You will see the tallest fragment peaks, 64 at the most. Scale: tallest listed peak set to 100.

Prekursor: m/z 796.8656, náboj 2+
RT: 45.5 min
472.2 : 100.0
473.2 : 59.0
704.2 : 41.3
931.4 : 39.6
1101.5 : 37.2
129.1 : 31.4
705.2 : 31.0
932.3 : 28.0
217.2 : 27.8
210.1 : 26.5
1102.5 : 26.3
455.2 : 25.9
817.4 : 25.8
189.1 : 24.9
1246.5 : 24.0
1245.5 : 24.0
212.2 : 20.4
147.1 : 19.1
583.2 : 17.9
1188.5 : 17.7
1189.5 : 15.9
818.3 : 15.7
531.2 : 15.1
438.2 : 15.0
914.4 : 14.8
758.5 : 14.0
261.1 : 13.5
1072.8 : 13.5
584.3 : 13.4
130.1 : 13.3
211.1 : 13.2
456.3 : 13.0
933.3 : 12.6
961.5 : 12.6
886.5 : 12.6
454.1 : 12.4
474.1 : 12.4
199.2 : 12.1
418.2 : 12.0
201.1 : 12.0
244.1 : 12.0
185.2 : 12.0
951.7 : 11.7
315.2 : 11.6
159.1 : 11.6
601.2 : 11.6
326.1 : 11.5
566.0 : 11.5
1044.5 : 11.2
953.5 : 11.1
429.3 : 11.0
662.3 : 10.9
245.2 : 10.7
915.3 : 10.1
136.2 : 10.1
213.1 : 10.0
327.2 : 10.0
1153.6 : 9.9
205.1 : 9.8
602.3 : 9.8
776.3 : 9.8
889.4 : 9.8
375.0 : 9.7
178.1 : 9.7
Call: LCMGSGLNLCEPNNK [near certain]
Modified residues: none
Theoretical neutral mass: 1591.7157 Da
Precursor error: +0.6 ppm
Matched intensity: 56%
Cleavages seen: 13 of 14
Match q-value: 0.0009
Taxon: Homo sapiens
Measured neutral mass: 1591.717 Da
Order not shown by the fragments: L1-C2
Annotation:
- 129.1: y1-18
- 147.1: y1
- 189.1: a2
- 217.2: b2
- 244.1: y2-17
- 261.1: y2
- 375.0: y3
- 454.1: y4-18
- 455.2: y4-17
- 472.2: y4
- 531.2: b6-18
- 583.2: y5-18
- 601.2: y5
- 662.3: b7
- 704.2: y6
- 776.3: b8
- 817.4: y7
- 818.3: y7 iso1
- 889.4: b9
- 914.4: y8-17
- 915.3: y8-17 iso1
- 931.4: y8
- 932.3: y8 iso1
- 1044.5: y9
- 1101.5: y10
- 1102.5: y10 iso1
- 1188.5: y11
- 1189.5: y11 iso1
- 1245.5: y12

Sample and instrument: The specimen is from Homo sapiens. Conditions of this sample: material: cerebrospinal fluid; clinical group: non-pregnant. Cleaved with trypsin. Instrument = Orbitrap Fusion Lumos; fragmentation = HCD. Fragment masses are of low resolution, good to about 0.5 m/z.